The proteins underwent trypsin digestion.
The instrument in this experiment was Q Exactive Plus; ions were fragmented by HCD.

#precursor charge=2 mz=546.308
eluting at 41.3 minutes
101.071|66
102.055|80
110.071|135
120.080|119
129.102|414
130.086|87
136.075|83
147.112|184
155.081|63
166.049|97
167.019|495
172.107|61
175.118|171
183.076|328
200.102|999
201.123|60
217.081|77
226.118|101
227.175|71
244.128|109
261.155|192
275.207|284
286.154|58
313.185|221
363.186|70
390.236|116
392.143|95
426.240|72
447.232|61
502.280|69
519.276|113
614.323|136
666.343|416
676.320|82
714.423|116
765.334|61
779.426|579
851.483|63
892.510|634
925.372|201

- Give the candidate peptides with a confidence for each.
  AQILFEDKK [99%]

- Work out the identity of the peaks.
  101.071 → Imm-Q
102.055 → Imm-E
120.080 → Imm-F
129.102 → y1-H2O
130.086 → y1-NH3
147.112 → y1
172.107 → a2
183.076 → b2-NH3
200.102 → b2
227.175 → int(IL)
244.128 → int(DK)
275.207 → y2
313.185 → b3
390.236 → y3
392.143 → int(FED)
519.276 → y4
666.343 → y5
779.426 → y6
892.510 → y7

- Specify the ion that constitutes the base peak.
  m/z 200.102: b2, the first 2 residues (AQ), charge 1+.